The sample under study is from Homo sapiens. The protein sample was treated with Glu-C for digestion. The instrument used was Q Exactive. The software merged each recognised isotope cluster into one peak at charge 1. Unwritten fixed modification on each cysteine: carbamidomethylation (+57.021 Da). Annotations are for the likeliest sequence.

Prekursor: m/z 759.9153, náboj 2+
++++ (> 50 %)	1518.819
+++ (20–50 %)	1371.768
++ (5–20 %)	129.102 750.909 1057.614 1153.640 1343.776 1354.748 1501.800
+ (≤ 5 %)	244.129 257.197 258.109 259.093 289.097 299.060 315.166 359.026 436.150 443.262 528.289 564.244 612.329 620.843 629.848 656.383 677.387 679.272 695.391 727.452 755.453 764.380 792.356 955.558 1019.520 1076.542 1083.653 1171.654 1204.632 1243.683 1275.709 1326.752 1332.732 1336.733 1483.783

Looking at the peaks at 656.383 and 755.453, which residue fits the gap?
Spacing 99.070 -> valine (V), residue mass 99.068.

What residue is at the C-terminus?
E, that is, glutamate.

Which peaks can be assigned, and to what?
* 315.166 = int NSL
* 443.262 = int KNSL
* 528.289 = b4
* 620.843 = b11-H2O²⁺
* 629.848 = b11²⁺
* 656.383 = b5
* 677.387 = b12-H2O²⁺
* 750.909 = precursor-H2O²⁺
* 755.453 = b6
* 764.380 = y7
* 1057.614 = b9
* 1153.640 = b10-H2O
* 1171.654 = b10
* 1343.776 = a12
* 1354.748 = b12-NH3
* 1371.768 = b12
* 1518.819 = precursor

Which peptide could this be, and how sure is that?
KQRDKVSSKNSLE - secure, 99%

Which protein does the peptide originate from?
Heat shock cognate 71 kDa protein (HSPA8, P11142), residues 531 to 543.